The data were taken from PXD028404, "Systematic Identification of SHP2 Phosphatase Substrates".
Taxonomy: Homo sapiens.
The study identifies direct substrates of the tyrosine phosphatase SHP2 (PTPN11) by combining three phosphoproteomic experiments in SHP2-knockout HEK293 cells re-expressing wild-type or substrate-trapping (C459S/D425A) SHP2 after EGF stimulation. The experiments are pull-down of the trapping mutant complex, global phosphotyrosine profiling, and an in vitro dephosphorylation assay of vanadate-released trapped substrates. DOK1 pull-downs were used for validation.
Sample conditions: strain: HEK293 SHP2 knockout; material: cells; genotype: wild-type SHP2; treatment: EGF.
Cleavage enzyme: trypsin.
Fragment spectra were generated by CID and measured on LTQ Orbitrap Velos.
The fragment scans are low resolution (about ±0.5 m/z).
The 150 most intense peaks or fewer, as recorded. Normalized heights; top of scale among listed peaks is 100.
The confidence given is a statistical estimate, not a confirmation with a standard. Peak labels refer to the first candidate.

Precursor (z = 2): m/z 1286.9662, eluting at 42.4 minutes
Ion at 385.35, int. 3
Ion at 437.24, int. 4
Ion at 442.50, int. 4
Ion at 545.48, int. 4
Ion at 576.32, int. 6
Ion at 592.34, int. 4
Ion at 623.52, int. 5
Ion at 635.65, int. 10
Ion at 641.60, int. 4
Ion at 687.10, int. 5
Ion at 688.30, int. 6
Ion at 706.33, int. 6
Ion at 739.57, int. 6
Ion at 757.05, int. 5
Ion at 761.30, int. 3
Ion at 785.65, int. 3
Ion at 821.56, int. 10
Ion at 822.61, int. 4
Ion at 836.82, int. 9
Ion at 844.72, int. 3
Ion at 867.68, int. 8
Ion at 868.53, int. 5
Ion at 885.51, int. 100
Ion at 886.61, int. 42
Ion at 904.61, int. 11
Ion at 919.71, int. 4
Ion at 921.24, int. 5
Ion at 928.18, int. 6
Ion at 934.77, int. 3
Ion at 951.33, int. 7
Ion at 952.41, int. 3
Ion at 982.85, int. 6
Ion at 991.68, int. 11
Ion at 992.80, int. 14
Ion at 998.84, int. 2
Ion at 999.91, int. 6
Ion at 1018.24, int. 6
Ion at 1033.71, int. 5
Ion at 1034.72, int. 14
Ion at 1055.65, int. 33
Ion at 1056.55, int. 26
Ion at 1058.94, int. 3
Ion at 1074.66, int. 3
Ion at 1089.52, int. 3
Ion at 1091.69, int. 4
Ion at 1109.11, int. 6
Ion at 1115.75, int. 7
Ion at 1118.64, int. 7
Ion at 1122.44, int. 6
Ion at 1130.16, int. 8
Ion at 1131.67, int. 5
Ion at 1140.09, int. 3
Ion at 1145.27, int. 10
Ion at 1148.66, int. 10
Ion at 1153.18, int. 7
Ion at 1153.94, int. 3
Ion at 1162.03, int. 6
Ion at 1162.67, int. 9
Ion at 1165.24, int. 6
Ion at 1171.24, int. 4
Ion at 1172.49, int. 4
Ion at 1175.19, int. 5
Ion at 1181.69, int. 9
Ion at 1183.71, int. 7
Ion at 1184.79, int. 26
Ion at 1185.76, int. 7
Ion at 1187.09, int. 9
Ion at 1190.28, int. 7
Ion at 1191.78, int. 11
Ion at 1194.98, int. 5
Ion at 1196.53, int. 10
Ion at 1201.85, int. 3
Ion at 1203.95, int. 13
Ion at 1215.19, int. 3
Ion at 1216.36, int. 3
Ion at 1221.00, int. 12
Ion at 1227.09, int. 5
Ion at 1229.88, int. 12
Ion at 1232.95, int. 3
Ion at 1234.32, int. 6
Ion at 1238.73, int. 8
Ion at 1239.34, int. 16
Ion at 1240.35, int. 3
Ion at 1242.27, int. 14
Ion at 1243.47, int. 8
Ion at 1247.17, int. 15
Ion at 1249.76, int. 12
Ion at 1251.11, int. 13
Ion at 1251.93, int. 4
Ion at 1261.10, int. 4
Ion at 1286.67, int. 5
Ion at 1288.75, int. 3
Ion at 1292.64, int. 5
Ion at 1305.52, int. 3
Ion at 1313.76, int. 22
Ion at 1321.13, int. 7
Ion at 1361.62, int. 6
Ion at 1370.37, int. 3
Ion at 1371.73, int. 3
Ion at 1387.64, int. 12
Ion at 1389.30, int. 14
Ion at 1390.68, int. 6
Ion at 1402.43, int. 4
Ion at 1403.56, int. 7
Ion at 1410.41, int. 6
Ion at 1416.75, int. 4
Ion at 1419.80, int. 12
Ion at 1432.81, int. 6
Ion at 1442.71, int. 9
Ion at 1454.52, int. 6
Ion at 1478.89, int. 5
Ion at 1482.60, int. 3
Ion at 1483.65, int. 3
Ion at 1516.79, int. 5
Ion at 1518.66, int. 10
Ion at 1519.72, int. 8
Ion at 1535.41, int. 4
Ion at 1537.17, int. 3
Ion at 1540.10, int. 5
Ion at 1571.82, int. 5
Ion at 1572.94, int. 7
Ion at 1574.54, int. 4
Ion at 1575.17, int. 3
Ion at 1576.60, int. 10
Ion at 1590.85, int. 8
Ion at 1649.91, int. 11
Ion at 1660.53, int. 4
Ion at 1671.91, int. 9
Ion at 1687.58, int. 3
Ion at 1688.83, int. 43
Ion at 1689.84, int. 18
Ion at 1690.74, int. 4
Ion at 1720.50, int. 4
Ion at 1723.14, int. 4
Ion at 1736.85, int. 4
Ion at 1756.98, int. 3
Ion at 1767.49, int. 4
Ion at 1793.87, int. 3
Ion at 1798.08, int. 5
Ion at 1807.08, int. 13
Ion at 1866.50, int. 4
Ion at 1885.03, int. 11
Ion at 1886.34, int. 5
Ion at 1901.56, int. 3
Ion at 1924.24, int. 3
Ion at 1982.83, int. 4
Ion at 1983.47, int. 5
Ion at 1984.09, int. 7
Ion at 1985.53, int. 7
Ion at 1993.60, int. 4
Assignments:
  623.52 y5-H2O
  641.60 y5
  706.33 b7
  885.51 y7
  886.61 y7 13C
  904.61 b9-H3PO4
  1033.71 b10-H3PO4
  1055.65 y9
  1056.55 y9 13C
  1162.67 b11-H3PO4
  1184.79 y10
  1185.76 y10 13C
  1187.09 y20-H2O++
  1313.76 y11
  1371.73 b12-H2O
  1442.71 y12
  1518.66 b13
  1519.72 b13 13C
  1571.82 y13
  1590.85 b15-H3PO4
  1688.83 b15
  1689.84 b15 13C
  1885.03 y16-H3PO4
  1982.83 y16
Possible sequences:
  (pyro)-QASASYDS(ph)EEEEEGLPM(ox)SYDEK 70%
  (pyro)-QAS(ph)ASYDSEEEEEGLPM(ox)SYDEK 10%
  (pyro)-QASAS(ph)YDSEEEEEGLPM(ox)SYDEK 10%
The site of the modification is ambiguous.
Source protein: Bromodomain-containing protein 3 (BRD3, Q15059)
Location: 556-577
Taxon: Homo sapiens